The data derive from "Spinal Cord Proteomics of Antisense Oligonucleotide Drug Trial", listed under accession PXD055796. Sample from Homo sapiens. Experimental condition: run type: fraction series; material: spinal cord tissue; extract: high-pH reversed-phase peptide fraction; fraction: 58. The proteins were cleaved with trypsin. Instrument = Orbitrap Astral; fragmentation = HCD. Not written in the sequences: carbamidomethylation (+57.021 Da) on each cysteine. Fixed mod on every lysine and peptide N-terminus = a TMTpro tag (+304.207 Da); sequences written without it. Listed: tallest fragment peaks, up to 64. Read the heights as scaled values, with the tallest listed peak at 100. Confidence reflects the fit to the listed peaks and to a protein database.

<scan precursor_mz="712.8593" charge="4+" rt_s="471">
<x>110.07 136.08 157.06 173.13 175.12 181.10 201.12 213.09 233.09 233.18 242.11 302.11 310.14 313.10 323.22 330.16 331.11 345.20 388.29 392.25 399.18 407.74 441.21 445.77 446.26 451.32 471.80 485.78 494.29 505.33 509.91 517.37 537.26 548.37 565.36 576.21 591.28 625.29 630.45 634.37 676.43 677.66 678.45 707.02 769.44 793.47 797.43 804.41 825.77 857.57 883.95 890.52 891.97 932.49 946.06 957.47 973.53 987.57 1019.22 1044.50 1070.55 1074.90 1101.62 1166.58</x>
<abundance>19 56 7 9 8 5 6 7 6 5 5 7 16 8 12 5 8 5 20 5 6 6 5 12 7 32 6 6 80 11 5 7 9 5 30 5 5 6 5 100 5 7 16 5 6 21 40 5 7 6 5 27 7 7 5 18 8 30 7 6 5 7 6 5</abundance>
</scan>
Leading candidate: SLEYCSTASIDSENPPDLNK
Confidence: confident, 99%
Alternatives: none found
PTMs: only the fixed ones; Molecular formula: C109[13C]14H196N26[15N]4O44S; Calculated mass: 2847.4093 Da; Bonds covered: 13 of 19; Protein: DNA-dependent protein kinase catalytic subunit (PRKDC, P78527); Species: Homo sapiens; Stretches of unproven order: T7-E13
Peak annotations:
Imm-Y 136.08
int(SI-CO) 173.13
int(SI) 201.12
int(PD) 213.09
int(PPD) 310.14
b1 392.25
y5^2 445.77
y1 451.32
y6-NH3^2 485.78
y6^2 494.29
b2 505.33
int(PPDLN) 537.26
y2 565.36
b3 634.37
y3 678.45
a4 769.44
y4 793.47
b4 797.43
y5 890.52
b5 957.47
y6 987.57
b6 1044.50
y7 1101.62